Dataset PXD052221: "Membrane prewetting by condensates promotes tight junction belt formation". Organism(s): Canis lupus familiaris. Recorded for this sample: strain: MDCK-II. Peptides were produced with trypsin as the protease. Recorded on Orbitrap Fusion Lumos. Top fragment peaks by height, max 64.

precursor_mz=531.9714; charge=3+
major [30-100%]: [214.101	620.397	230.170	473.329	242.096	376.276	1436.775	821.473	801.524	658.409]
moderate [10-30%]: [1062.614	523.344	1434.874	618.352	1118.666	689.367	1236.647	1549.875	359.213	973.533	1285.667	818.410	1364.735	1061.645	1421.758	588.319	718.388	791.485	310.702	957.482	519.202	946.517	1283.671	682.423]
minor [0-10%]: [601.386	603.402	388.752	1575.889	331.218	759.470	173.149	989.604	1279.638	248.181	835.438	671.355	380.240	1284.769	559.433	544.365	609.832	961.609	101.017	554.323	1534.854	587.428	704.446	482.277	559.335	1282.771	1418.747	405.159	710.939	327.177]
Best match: (tmt)-EQTTERPFK(tmt)
P(correct): 0.99
Other possibilities: none close
Theoretical neutral mass: 1592.8928 Da
Cleavages seen: 8 of 8
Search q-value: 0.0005
Taxon: Canis lupus
Annotated peaks: {"y1 +K(tmt)": 376.276, "y2 +F": 523.344, "y3 +P": 620.397, "y3^2+": 310.702, "y4^2+ +R": 388.752, "y7^2+ +TTE": 554.323, "y8^2+ +Q": 618.352, "b1 +(tmt)-E": 359.213, "b3 +QT": 588.319, "b4 +T": 689.367, "b5 +E": 818.410, "y4-17": 759.470, "y4-17^2+": 380.240, "b4-18": 671.355, "b6-17": 957.482, "a1": 331.218, "intact tag": 230.170}